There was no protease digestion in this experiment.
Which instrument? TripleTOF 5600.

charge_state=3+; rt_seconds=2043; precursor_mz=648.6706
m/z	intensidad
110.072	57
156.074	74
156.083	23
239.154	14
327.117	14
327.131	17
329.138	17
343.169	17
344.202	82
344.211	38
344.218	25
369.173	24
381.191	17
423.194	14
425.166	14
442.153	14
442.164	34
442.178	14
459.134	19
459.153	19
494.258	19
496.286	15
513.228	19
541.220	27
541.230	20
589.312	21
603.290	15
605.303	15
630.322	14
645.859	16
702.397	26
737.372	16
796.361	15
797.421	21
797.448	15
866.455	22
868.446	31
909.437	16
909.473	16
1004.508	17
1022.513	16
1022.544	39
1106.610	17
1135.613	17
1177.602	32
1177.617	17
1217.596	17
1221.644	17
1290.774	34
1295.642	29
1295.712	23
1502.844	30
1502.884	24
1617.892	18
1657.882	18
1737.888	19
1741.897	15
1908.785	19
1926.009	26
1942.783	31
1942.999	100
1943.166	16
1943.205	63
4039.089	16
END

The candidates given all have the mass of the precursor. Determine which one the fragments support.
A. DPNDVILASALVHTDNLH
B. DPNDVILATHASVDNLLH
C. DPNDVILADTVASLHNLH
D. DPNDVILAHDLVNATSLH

Chosen: B (DPNDVILATHASVDNLLH). How many b and y ions match? 11 for A, 14 for B, 12 for C and 11 for D.

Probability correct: 0.99
Labelled peaks: 110.072: H immonium; 156.074: y1; 327.131: b3; 343.169: DNL internal; 381.191: ATHA internal; 442.153: b4; 494.258: y9-H2O++; 496.286: y4; 513.228: a5; 541.230: b5; 589.312: y11++; 645.859: y12++; 702.397: y13++; 797.421: y7; 866.455: y16++; 868.446: y8; 1106.610: y10; 1177.602: y11; 1217.596: b12-NH3; 1502.844: y14; 1617.892: y15; 1657.882: b16-H2O